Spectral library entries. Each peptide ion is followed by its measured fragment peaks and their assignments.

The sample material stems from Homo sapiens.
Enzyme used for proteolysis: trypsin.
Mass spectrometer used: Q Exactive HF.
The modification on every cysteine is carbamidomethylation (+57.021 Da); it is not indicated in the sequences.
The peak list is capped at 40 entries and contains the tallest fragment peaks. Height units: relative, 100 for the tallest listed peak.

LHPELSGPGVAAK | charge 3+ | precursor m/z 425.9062
110.071 32 imm. H
120.081 24
127.086 15
129.102 61 y1-H2O
130.086 18 y1-NH3
136.076 36
143.118 100
147.113 35 y1
155.082 17
166.061 10
171.113 27
173.129 19
175.119 44
187.108 39
197.128 15
201.124 14 y2-NH3
215.139 11
218.150 13 y2
226.118 12
227.102 16
234.124 17
244.166 33
251.151 48 b2
271.669 35 y6(2+)
289.187 23 y3
340.186 11 internal PEL
409.209 10
445.276 29 y5
445.731 13
477.246 16 b4
488.283 14
542.332 22 y6
552.780 11
599.353 13 y7
608.303 11
648.314 42
687.382 13
737.360 16
776.409 13
890.459 16
Certainty: 0.99

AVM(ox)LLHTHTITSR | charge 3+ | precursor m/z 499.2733
110.071 66 imm. H
115.087 12
120.081 100
129.066 13
129.102 93
130.087 25
136.076 52
143.118 51 a2
147.113 45
157.134 12
158.093 14 y1-NH3
171.113 22 b2
175.120 62 y1
183.113 17
187.144 19
193.097 20
197.130 14
201.124 23
207.114 15
215.140 13
219.115 19
272.171 11
363.207 23 y3
467.748 17 y8-H2O(2+)
476.756 17 y8(2+)
494.241 13
577.340 17 y5
596.352 11
634.329 11
654.306 19
706.353 13
714.392 12 y6
725.409 56
750.371 10
762.403 14
770.354 17
812.423 12
815.448 18 y7
849.434 13
883.416 16
Certainty: 0.99

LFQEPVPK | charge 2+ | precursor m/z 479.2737
110.071 9
120.081 100 imm. F
129.102 9 y1-H2O
136.076 3
147.113 7 y1
165.102 3
169.134 8 internal PV-CO
175.119 4
177.102 5
197.129 3 internal PV
205.097 10
226.155 9 y2-H2O
233.165 41 a2
235.119 4
244.166 57 y2
258.109 8 internal QE
259.109 2
261.160 6 b2
276.135 8 internal FQ
338.134 4
340.192 3 y6-H2O(2+)
355.161 4 internal QEP
405.176 4 internal FQE
409.208 3
436.219 7
437.206 3
440.287 20 y4
454.229 5 internal QEPV
483.760 7
532.286 5
551.319 8 y5-H2O
569.329 6 y5
580.812 11
679.378 7 y6-H2O
680.363 14 y6-NH3
697.388 20 y6
758.414 8
829.452 10
844.456 15 y7
966.511 4
Certainty: 0.99